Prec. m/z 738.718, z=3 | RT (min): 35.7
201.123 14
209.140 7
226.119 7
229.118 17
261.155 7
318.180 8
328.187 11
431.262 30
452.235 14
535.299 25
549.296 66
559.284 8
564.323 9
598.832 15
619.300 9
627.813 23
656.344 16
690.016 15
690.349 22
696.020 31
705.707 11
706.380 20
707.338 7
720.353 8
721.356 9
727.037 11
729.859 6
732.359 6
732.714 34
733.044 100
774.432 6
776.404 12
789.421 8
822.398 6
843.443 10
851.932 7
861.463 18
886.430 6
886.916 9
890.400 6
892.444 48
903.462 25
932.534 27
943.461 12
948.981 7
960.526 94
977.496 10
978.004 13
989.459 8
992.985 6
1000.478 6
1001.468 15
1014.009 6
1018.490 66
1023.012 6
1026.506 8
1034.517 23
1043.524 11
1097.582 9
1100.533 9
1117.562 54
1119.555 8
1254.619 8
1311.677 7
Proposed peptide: GINARYVSVHVDNSRDLGNK, confident
Calculated monoisotopic mass: 2213.1301 Da; Matched intensity: 74%; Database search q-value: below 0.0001; Protein: E3 ubiquitin-protein ligase MYCBP2 (Mycbp2, Q7TPH6); Residues: 3860-3879; Measured neutral mass: 2213.132 Da
What each peak is: 261.155 -> y2; 318.180 -> y3; 431.262 -> y4; 789.421 -> y7; 903.462 -> y8; 452.235 -> y8 2+; 1018.490 -> y9; 1117.562 -> y10; 559.284 -> y10 2+; 1254.619 -> y11; 627.813 -> y11 2+; 851.932 -> y15 2+; 774.432 -> b7; 861.463 -> b8; 960.526 -> b9; 1097.582 -> b10; 549.296 -> b10 2+; 598.832 -> b11 2+; 1311.677 -> b12; 656.344 -> b12 2+; 892.444 -> b16 2+; 948.981 -> b17 2+; 977.496 -> b18 2+; 1034.517 -> b19 2+; 886.430 -> y8-NH3; 1000.478 -> y9-H2O; 1001.468 -> y9-NH3; 1100.533 -> y10-NH3; 619.300 -> y11-NH3 2+; 1014.009 -> y18-NH3 2+; 843.443 -> b8-H2O; 932.534 -> a9; 732.714 -> prec-H2O 3+; 733.044 -> prec-NH3 3+; 201.123 -> int DL-CO; 229.118 -> int DL; 978.004 -> b18 2+ isotope

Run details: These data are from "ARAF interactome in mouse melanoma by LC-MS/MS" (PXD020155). Organism of origin: Mus musculus. The sample: strain: NRAS-mutated mouse melanoma cells; material: cultured melanoma cells; medium: HAM F-12 with 10% fetal bovine serum; extract: anti-ARAF immunoprecipitation, on-bead tryptic digest. Digestion was done with trypsin. MS/MS on Q Exactive HF-X, fragmentation by HCD.